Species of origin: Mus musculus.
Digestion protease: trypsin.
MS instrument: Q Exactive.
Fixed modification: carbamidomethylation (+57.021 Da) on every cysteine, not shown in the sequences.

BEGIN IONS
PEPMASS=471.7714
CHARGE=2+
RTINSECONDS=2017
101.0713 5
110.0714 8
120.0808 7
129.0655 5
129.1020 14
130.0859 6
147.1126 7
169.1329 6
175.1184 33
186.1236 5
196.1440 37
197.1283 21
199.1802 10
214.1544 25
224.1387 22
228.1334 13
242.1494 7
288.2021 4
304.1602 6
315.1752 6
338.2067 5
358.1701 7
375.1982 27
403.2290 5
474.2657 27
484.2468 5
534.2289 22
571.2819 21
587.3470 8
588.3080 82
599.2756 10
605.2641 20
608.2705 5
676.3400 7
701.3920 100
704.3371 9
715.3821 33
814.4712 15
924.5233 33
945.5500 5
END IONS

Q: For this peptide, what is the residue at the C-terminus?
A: Arginine (R)

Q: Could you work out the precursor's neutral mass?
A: The expression (m/z − 1.00728) × 2 evaluates to 941.528 Da.

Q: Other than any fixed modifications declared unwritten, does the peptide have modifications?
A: None to report.

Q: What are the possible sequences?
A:
  QLINVAER: 0.99

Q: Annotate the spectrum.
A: 701.3920 y6 | 588.3080 y5 | 175.1184 y1 | 474.2657 y4 | 375.1982 y3 | 214.1544 a2 | 224.1387 b2-H2O | 571.2819 y5-NH3 | 814.4712 y7 | 228.1334 int. IN | 358.1701 y3-NH3 | 242.1494 b2 | 304.1602 y2 | 101.0713 a1 | 338.2067 b3-NH3
Likely co-fragmented peptide: RFDDAVVQSDMK, 3+, precursor 470.89. Ions: 147.1126 y1 | 534.2289 b4 | 605.2641 b5 | 608.2705 y5 | 704.3371 b6